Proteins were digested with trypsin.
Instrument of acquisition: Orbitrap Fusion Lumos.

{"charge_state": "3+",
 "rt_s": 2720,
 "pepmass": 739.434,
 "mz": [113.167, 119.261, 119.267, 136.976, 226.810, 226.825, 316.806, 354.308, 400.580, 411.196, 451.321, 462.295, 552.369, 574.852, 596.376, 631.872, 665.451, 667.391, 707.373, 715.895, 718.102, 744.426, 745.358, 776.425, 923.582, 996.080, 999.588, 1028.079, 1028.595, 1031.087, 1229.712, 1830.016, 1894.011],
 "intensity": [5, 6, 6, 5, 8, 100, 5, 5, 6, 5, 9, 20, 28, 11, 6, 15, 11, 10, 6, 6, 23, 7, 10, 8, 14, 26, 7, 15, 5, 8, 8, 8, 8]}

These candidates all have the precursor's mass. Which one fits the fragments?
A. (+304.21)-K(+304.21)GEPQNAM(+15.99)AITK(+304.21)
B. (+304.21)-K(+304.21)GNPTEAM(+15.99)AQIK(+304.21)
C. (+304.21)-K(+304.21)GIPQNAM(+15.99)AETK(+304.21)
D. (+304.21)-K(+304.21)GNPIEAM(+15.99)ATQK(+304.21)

A, peptide (+304.21)-K(+304.21)GEPQNAM(+15.99)AITK(+304.21). For the b and y ions, the match counts are 9 for A, 1 for B, 2 for C and 1 for D.

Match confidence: secure
Annotation: y(1) = 451.321, y(2) = 552.369, y(3) = 665.451, b(3) = 923.582, b(3)²⁺ = 462.295, b(5)²⁺ = 574.852, b(6)²⁺ = 631.872, b(7)²⁺ = 667.391, b(9)²⁺ = 776.425, y(9)-CH4SO = 1229.712, precursor-CH4SO³⁺ = 718.102